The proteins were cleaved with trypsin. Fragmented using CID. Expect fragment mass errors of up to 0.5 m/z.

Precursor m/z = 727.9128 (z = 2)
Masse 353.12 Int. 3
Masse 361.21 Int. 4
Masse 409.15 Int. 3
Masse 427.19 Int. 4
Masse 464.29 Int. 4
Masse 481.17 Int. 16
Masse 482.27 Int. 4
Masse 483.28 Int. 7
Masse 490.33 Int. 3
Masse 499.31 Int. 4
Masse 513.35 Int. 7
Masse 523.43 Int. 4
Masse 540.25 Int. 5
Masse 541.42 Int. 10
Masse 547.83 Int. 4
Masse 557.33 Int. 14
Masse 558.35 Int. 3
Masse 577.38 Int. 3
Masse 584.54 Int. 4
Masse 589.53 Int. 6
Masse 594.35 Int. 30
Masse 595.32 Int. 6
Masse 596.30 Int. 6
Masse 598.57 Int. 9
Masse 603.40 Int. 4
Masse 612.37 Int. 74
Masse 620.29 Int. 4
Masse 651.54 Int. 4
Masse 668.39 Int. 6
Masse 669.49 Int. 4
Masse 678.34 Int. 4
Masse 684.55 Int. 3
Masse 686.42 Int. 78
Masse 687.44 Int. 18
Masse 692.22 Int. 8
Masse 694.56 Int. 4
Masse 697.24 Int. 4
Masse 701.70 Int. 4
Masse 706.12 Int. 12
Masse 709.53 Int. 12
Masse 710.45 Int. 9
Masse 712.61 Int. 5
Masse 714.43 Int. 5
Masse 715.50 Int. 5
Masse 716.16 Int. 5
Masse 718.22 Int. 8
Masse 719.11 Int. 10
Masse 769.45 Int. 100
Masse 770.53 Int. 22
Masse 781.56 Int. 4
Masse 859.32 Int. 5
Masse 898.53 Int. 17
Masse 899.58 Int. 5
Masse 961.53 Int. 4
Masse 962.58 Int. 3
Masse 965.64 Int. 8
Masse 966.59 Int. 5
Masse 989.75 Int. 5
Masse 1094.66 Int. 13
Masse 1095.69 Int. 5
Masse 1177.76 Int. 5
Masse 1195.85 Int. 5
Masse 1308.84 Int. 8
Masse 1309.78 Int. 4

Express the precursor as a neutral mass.
1453.811 Da, i.e. (m/z − 1.00728) × 2.

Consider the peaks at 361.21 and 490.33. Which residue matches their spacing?
The gap comes to 129.12. The residue that fits is glutamate (E), residue mass 129.04.

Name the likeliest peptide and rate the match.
{"SRSLLPDPVETLK": "confident, 99%"}

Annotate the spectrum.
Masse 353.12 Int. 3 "?"
Masse 361.21 Int. 4 "y3"
Masse 409.15 Int. 3 "?"
Masse 427.19 Int. 4 "b4-NH3"
Masse 464.29 Int. 4 "?"
Masse 481.17 Int. 16 "?"
Masse 482.27 Int. 4 "?"
Masse 483.28 Int. 7 "?"
Masse 490.33 Int. 3 "y4"
Masse 499.31 Int. 4 "?"
Masse 513.35 Int. 7 "?"
Masse 523.43 Int. 4 "?"
Masse 540.25 Int. 5 "b5-NH3"
Masse 541.42 Int. 10 "?"
Masse 547.83 Int. 4 "?"
Masse 557.33 Int. 14 "b5"
Masse 558.35 Int. 3 "b5 iso1"
Masse 577.38 Int. 3 "?"
Masse 584.54 Int. 4 "?"
Masse 589.53 Int. 6 "?"
Masse 594.35 Int. 30 "?"
Masse 595.32 Int. 6 "?"
Masse 596.30 Int. 6 "?"
Masse 598.57 Int. 9 "b11^2+"
Masse 603.40 Int. 4 "?"
Masse 612.37 Int. 74 "?"
Masse 620.29 Int. 4 "?"
Masse 651.54 Int. 4 "?"
Masse 668.39 Int. 6 "y6-H2O"
Masse 669.49 Int. 4 "?"
Masse 678.34 Int. 4 "?"
Masse 684.55 Int. 3 "y12^2+"
Masse 686.42 Int. 78 "y6"
Masse 687.44 Int. 18 "y6 iso1"
Masse 692.22 Int. 8 "?"
Masse 694.56 Int. 4 "?"
Masse 697.24 Int. 4 "?"
Masse 701.70 Int. 4 "?"
Masse 706.12 Int. 12 "?"
Masse 709.53 Int. 12 "?"
Masse 710.45 Int. 9 "?"
Masse 712.61 Int. 5 "?"
Masse 714.43 Int. 5 "?"
Masse 715.50 Int. 5 "?"
Masse 716.16 Int. 5 "?"
Masse 718.22 Int. 8 "?"
Masse 719.11 Int. 10 "parent-H2O^2+"
Masse 769.45 Int. 100 "b7"
Masse 770.53 Int. 22 "b7 iso1"
Masse 781.56 Int. 4 "?"
Masse 859.32 Int. 5 "?"
Masse 898.53 Int. 17 "y8"
Masse 899.58 Int. 5 "y8 iso1"
Masse 961.53 Int. 4 "?"
Masse 962.58 Int. 3 "?"
Masse 965.64 Int. 8 "b9"
Masse 966.59 Int. 5 "b9 iso1"
Masse 989.75 Int. 5 "?"
Masse 1094.66 Int. 13 "b10"
Masse 1095.69 Int. 5 "b10 iso1"
Masse 1177.76 Int. 5 "?"
Masse 1195.85 Int. 5 "?"
Masse 1308.84 Int. 8 "b12"
Masse 1309.78 Int. 4 "b12 iso1"

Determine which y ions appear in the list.
y3, y4, y6, y8 and y12.